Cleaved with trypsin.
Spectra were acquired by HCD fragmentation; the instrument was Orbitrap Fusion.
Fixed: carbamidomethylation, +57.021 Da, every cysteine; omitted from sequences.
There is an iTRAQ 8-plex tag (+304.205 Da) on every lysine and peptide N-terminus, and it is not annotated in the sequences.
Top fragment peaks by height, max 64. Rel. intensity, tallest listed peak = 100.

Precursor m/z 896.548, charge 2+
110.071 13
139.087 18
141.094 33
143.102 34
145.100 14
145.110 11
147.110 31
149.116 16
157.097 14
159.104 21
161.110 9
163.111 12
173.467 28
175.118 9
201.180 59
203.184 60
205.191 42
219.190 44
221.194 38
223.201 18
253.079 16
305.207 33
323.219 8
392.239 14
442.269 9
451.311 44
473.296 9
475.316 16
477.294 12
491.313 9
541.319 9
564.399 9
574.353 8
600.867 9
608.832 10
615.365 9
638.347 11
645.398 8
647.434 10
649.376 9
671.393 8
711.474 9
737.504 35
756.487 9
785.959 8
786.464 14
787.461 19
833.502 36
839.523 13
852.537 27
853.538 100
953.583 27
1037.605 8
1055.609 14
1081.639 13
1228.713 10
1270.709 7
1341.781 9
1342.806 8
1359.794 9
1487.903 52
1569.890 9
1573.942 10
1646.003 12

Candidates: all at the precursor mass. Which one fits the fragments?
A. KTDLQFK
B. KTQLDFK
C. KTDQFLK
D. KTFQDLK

Option C: KTDQFLK. Matching the b and y ions to the spectrum gives 7 for A, 5 for B, 12 for C and 7 for D.

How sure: 95%
Peaks accounted for: 451.311 -> y1+ | 541.319 -> b4++ | 564.399 -> y2+ | 671.393 -> b6++ | 711.474 -> y3+ | 737.504 -> b1+ | 839.523 -> y4+ | 953.583 -> b3+ | 1037.605 -> y6-H2O+ | 1055.609 -> y6+ | 1081.639 -> b4+ | 1228.713 -> b5+ | 1341.781 -> b6+